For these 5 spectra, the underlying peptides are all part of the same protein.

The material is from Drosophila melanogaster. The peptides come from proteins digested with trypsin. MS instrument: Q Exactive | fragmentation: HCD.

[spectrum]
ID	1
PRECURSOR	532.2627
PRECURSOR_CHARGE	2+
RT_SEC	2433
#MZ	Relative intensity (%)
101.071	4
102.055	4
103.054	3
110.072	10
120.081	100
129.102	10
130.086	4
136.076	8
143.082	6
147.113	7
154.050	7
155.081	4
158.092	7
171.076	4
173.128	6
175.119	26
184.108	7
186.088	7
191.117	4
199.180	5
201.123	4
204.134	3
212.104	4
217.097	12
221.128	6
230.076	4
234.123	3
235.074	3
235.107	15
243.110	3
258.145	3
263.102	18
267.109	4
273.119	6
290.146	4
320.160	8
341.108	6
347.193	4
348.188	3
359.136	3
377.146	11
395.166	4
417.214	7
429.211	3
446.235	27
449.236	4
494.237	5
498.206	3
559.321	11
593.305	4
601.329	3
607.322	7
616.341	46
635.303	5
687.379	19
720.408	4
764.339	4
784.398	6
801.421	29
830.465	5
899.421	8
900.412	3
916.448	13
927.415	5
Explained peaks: immonium F 120.081, y1-NH3 158.092, y1 175.119, int(NA) 186.088, int(DN) 230.076, a2 235.107, int(NAG) 243.110, b2 263.102, y2-NH3 273.119, y2 290.146, b3-H2O 359.136, b3 377.146, y4-NH3 429.211, y4 446.235, y5 559.321, y6 616.341, y7 687.379, y8-NH3 784.398, y8 801.421, y9-NH3 899.421, y9 916.448
Plausible peptides:
- FDNAGLGVDR: very high, 99%

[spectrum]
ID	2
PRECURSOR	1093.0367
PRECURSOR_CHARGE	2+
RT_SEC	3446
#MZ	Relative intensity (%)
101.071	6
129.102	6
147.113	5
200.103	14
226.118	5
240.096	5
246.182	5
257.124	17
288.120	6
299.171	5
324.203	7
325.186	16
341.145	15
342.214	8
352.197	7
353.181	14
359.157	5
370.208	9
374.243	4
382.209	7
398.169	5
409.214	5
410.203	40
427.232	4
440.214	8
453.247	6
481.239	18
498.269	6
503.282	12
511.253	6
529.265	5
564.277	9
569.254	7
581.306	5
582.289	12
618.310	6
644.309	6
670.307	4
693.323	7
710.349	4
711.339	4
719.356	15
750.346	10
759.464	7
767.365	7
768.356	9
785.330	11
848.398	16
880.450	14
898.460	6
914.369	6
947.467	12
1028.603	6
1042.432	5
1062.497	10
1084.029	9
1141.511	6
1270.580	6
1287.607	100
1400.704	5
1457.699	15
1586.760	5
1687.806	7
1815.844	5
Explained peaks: a1 101.071, y1-H2O 129.102, y1 147.113, b2 200.103, int(PQ) 226.118, b3-NH3 240.096, y2 246.182, b3 257.124, int(TEG) 288.120, int(AGLG) 299.171, int(PQD) 341.145, a4 342.214, b4-H2O 352.197, b4-NH3 353.181, int(GATE) 359.157, b4 370.208, y3 374.243, b5-H2O 409.214, b5-NH3 410.203, b5 427.232, int(PQDV) 440.214, b6-NH3 481.239, b6 498.269, y4 503.282, int(PQDVE) 569.254, b7-H2O 581.306, b7-NH3 582.289, y5 618.310, y11++ 644.309, int(PQDVET) 670.307, b8-H2O 710.349, b8-NH3 711.339, y6 719.356, b9-H2O 767.365, b9-NH3 768.356, y7 848.398, b10-H2O 880.450, b10 898.460, y8 947.467, y9 1062.497, precursor-H2O++ 1084.029, y11-NH3 1270.580, y11 1287.607, y12 1400.704, y13 1457.699, y14 1586.760, y15 1687.806, y17 1815.844
Plausible peptides:
- QAGLGATEGLPQDVETDEQVK: very high, 99%

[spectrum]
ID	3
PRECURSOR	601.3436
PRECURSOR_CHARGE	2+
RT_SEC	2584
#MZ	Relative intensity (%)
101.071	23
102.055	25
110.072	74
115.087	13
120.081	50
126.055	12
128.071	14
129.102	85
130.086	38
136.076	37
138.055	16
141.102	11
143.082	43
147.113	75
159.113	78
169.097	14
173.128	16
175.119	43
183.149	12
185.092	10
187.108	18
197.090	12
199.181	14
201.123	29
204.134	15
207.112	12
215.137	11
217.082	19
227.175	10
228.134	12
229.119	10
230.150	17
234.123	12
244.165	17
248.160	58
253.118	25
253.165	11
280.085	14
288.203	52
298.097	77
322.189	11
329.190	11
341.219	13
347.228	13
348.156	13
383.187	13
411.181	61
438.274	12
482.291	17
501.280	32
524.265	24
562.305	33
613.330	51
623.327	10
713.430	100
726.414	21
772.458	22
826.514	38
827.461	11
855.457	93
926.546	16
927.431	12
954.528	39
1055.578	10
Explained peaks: immonium E 102.055, y1-H2O 129.102, y1-NH3 130.086, y1 147.113, y2-H2O 230.150, y2 248.160, b2-NH3 253.165, y3 347.228, b5 613.330, b6 726.414, a7 827.461, b7 855.457, b8 954.528, b9 1055.578
Plausible peptides:
- IRVEDIEVTK: very high, 99%

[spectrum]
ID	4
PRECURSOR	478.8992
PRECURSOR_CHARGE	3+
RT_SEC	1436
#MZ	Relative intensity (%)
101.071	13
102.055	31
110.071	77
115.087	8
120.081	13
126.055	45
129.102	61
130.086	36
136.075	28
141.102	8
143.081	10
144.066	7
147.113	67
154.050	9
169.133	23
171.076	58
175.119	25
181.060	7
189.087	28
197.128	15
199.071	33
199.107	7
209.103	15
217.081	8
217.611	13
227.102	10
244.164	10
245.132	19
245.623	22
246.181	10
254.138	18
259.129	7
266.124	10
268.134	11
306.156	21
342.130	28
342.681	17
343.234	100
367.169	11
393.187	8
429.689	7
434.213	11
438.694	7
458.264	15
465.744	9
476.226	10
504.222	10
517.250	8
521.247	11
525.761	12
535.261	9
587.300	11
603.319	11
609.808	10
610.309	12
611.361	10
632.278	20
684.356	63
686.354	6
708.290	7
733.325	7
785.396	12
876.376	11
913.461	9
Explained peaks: immonium Q 101.071, a1 102.055, immonium H 110.071, y1-H2O 129.102, y1-NH3 130.086, y1 147.113, int(PV-CO) 169.133, a2 189.087, int(PV) 197.128, b2-H2O 199.071, int(TP) 199.107, int(AH) 209.103, b2 217.081, int(PE) 227.102, y2 246.181, int(HQ) 266.124, int(PAH) 306.156, int(PED) 342.130, y6++ 342.681, y3 343.234, b7-H2O++ 367.169, int(SPAH) 393.187, int(PAHQ) 434.213, y4 458.264, b5-H2O 504.222, y9-NH3++ 517.250, y9++ 525.761, int(PAHQT) 535.261, y5 587.300, y11++ 609.808, y11++ isotope 610.309, b6-H2O 632.278, y6 684.356, b7-H2O 733.325, y7 785.396, y8 913.461
Plausible peptides:
- ESPAHQTPEDPVK: very high, 99%

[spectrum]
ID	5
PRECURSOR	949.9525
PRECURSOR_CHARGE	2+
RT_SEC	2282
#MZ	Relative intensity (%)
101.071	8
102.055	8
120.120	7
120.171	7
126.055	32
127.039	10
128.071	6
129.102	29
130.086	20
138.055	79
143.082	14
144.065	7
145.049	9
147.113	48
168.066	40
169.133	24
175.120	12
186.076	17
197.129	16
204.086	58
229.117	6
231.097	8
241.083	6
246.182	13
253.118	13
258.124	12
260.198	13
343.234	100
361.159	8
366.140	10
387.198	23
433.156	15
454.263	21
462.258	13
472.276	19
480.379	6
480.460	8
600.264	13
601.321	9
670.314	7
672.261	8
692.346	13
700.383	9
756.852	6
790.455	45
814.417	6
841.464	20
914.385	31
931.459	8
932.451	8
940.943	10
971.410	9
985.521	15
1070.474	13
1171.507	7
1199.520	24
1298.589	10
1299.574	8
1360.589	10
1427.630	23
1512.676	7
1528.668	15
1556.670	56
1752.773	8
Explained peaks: immonium E 102.055, y1-H2O 129.102, y1-NH3 130.086, y1 147.113, int(PV-CO) 169.133, int(PV) 197.129, int(VE) 229.117, y2 246.182, y3 343.234, b3 387.198, y4-H2O 454.263, y4 472.276, b11++ 600.264, y5 601.321, b6 670.314, y6 700.383, y14++ 756.852, b8 914.385, precursor-H2O++ 940.943, b9 971.410, y9 985.521, b10 1070.474, b11 1199.520, b12 1298.589, b13 1427.630, a14 1528.668, b14 1556.670, b16 1752.773
Plausible peptides:
- TREPGEEDGVEVEEPVK: very high, 99%

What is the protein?
G patch domain-containing protein 4 (Dmel\CG15561, Q9V9Z8).

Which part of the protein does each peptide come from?
FDNAGLGVDR (36-45), IRVEDIEVTK (135-144), ESPAHQTPEDPVK (259-271), TREPGEEDGVEVEEPVK (279-295), QAGLGATEGLPQDVETDEQVK (307-327).

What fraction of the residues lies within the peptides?
71/357 residues (20%).